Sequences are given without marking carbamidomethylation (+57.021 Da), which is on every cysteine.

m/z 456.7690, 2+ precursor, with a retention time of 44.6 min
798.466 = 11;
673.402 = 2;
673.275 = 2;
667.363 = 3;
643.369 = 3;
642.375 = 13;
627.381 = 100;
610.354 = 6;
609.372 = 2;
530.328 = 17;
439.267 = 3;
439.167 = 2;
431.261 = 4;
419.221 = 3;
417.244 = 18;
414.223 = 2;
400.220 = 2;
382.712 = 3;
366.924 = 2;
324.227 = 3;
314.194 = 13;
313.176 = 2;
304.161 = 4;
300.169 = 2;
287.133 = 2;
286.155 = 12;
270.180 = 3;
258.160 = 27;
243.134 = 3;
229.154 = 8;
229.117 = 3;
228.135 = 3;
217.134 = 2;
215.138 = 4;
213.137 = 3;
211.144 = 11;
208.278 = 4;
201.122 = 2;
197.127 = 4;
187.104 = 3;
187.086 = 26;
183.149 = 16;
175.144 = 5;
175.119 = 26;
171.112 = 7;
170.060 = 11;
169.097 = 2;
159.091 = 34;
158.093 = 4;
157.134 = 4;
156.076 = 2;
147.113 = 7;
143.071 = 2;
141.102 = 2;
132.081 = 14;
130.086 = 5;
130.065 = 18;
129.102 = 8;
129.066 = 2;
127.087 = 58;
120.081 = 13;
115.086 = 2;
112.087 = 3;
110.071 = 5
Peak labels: y1 +R = 175.119, y2 +E = 304.161, y3 +L = 417.244, y4 +L = 530.328, y5 +P = 627.381, y5 2+ = 314.194, b2 +VW = 286.155, b5 +PLL = 609.372, y1-NH3 = 158.093, y2-NH3 = 287.133, y3-NH3 = 400.220, y5-NH3 = 610.354, a2 = 258.160, internal PL-CO = 183.149, internal PL = 211.144, internal LE-CO = 215.138, internal LE = 243.134, internal PLL = 324.227, Imm-R-NH3 = 112.087, Imm-W = 159.091
Call: VWPLLER
Estimated probability: 98%
Next best: none
Matched intensity: 52% | Bonds covered: 5 of 6 | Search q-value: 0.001 | Precursor neutral mass: 911.523 Da | Residues whose order the peaks leave open: V1-W2

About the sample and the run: Digest: trypsin. Setup: Q Exactive, HCD.